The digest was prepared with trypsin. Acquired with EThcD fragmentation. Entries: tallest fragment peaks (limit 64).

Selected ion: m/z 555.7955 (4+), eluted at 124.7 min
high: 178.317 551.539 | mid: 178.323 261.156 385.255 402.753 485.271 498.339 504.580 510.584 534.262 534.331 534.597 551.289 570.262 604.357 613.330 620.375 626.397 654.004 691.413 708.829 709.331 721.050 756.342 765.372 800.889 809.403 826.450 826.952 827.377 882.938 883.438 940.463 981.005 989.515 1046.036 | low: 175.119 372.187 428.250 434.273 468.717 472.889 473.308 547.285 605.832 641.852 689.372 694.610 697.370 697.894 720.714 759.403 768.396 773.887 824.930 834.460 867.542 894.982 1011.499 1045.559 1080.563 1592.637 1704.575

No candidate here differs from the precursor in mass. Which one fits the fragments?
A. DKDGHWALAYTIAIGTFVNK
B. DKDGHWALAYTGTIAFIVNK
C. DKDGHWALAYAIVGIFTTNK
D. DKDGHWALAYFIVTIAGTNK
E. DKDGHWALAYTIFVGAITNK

Select B (DKDGHWALAYTGTIAFIVNK). The b, y, c and z ions that match come to 14 for A, 28 for B, 14 for C, 15 for D and 16 for E.

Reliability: 0.90
Marked peaks:
m/z 261.156: y2
m/z 402.753: y7++
m/z 472.889: b13+++
m/z 473.308: y4
m/z 510.584: b14+++
m/z 534.262: b15+++
m/z 534.597: b15+++ M+1
m/z 551.289: p-H2O++++
m/z 551.539: p-NH3++++
m/z 570.262: c5
m/z 604.357: z5
m/z 605.832: z11++
m/z 620.375: y5
m/z 654.004: b18+++
m/z 691.413: y6
m/z 697.894: z13++
m/z 708.829: b13++
m/z 709.331: b13++ M+1
m/z 756.342: c6
m/z 765.372: b14++
m/z 773.887: c14++
m/z 800.889: b15++
m/z 809.403: c15++
m/z 826.450: z15++
m/z 826.952: z15++ M+1
m/z 827.377: c7
m/z 834.460: y15++
m/z 882.938: c16++
m/z 883.438: c16++ M+1
m/z 894.982: z16++
m/z 940.463: c8
m/z 981.005: z18++
m/z 1011.499: c9
m/z 1046.036: c19++